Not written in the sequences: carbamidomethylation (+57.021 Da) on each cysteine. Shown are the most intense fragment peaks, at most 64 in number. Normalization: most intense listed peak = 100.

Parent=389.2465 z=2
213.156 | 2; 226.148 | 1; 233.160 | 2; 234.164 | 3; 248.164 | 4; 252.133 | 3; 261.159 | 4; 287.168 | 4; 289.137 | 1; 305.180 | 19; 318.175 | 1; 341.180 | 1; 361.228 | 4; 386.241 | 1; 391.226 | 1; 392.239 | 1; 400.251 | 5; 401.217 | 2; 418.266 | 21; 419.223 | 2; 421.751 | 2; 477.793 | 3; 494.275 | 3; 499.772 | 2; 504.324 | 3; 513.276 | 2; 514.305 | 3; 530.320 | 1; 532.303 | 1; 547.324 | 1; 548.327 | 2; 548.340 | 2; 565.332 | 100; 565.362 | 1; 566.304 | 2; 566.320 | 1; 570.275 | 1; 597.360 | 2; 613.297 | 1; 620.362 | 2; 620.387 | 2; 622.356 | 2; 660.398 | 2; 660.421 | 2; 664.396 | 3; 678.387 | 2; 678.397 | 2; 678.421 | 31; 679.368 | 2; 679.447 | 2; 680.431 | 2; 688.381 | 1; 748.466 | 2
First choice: VLFALSK (0.70)
Annotated peaks: y5 (565.332), y6 (678.421), y4 (418.266), y4-H2O (400.251), internal LF (261.159), y6-H2O (660.398), b2 (213.156), y5-H2O (547.324)

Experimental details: Origin (species): Candidatus Lokiarchaeum ossiferum. Enzymatic digestion was performed using trypsin. Which instrument? timsTOF HT.